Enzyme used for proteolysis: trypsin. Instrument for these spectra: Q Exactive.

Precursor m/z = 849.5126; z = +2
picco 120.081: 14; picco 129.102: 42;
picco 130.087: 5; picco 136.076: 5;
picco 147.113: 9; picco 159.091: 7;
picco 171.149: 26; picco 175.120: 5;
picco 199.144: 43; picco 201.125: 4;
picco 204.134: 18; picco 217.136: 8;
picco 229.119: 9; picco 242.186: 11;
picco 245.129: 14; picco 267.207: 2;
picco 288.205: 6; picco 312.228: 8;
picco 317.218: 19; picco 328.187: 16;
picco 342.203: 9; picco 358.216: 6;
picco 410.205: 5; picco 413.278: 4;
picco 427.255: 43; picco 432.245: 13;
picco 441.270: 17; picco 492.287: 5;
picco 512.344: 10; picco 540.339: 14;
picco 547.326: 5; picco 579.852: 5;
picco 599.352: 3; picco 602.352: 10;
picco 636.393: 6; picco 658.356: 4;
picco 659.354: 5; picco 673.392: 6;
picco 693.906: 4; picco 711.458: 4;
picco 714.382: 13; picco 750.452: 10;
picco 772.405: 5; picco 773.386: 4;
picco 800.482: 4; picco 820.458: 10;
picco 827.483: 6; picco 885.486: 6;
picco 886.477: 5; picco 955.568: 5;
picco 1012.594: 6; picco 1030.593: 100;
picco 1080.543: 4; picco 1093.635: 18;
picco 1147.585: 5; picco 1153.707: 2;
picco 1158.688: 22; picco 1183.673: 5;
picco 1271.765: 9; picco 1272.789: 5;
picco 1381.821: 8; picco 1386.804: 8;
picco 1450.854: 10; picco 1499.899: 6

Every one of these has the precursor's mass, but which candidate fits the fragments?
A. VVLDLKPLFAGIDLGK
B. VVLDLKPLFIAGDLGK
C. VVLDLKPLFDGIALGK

A. Per candidate, the matched b and y ions number 22 for A, 20 for B and 20 for C.

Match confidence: confident, 99%
Ion assignments: {"y10": 1030.593, "b2": 199.144, "b4": 427.255, "y1-18": 129.102, "a2": 171.149, "y11": 1158.688, "y3": 317.218, "y2": 204.134, "VLDL internal": 441.270, "VLD internal": 328.187, "immonium F": 120.081, "b5": 540.339, "y4": 432.245, "LK internal": 242.186, "y14(2+)": 750.452, "a5": 512.344, "y6": 602.352, "y8": 820.458, "y12": 1271.765, "LD internal": 229.119, "LDL internal": 342.203, "y1": 147.113, "b13": 1381.821, "y13": 1386.804, "b3": 312.228, "y14": 1499.899, "y7": 673.392, "PLF internal": 358.216, "y12(2+)": 636.393, "y10-18": 1012.594, "y1-17": 130.087, "y11(2+)": 579.852, "LD-28 internal": 201.125, "y13(2+)": 693.906, "PLFAGI internal": 599.352, "b11": 1153.707}